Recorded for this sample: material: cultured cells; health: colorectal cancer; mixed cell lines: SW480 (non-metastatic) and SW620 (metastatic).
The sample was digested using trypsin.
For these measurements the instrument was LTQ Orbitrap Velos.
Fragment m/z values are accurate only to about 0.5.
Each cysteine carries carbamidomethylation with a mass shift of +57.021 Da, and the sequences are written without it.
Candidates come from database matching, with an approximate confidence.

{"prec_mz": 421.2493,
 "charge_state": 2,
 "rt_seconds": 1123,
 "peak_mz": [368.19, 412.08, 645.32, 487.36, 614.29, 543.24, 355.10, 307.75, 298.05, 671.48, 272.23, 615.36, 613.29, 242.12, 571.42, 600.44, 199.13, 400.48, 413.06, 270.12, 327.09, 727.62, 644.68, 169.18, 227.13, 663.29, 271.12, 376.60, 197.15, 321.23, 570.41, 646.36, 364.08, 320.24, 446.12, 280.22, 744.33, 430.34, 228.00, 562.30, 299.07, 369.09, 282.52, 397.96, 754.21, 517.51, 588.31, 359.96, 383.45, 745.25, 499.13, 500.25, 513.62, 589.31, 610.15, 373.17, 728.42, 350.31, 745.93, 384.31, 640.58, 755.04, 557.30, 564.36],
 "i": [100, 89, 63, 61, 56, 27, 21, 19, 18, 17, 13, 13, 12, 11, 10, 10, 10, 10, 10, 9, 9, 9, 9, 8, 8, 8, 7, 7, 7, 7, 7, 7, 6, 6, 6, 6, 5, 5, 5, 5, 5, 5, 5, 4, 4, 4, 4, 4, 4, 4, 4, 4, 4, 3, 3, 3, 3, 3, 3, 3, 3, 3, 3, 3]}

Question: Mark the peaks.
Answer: y2 +PR 272.23 | y4 +TG 430.34 | y5 +G 487.36 | y6 +L 600.44 | y7 +A 671.48 | b3 +AVA 242.12 | b4 +L 355.10 | b7 +GTG 570.41

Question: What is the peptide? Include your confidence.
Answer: {"AVALGTGPR": 0.98}

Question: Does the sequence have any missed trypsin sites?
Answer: No site was missed.

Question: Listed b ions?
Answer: b3, b4 and b7.

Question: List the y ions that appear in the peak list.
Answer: y2, y4, y5, y6 and y7.

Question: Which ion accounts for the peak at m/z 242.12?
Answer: At m/z 242.12 the ion is b3, which denotes the first 3 residues (AVA), charge 1+.